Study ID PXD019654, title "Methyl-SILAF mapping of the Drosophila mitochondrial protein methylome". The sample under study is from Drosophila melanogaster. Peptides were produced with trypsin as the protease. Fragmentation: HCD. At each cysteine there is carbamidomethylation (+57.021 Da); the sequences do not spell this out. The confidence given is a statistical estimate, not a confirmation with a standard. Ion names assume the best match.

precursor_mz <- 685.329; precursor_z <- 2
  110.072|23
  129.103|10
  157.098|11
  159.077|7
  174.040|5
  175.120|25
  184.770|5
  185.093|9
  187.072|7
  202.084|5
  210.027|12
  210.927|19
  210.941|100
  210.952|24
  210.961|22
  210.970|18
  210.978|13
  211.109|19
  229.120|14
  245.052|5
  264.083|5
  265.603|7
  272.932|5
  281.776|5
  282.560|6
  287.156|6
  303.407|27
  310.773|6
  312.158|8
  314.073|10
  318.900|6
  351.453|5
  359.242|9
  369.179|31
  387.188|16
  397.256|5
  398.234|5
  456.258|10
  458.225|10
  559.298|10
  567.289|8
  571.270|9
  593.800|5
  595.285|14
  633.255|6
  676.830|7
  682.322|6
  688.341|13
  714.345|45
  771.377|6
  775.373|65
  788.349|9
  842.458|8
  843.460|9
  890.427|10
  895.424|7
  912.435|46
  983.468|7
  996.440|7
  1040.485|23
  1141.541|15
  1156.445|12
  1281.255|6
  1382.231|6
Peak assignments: 175.120 [y1 +R] | 559.298 [y5] | 688.341 [y6 +E] | 775.373 [y7 +S] | 912.435 [y8 +H] | 983.468 [y9 +A] | 1040.485 [y10 +G] | 1141.541 [y11 +T] | 571.270 [y11^2] | 229.120 [b2 +[Acetyl]-SV] | 387.188 [b4 +TG] | 458.225 [b5 +A] | 595.285 [b6 +H] | 682.322 [b7 +S] | 996.440 [b10 +ENA] | 211.109 [b2-18] | 312.158 [b3-18] | 369.179 [b4-18] | 567.289 [a6] | 159.077 [int. TG] | 110.072 [imm H]
Match: [Acetyl]-SVTGAHSENAAQR - very strong, 99%
Elemental formula: C54H88N20O22
Calculated monoisotopic mass: 1368.6382 Da
Share of listed intensity explained: 42%
Bond coverage: 9 of 12
Residues the ladder does not order: S1-V2, N9-A10, A11-Q12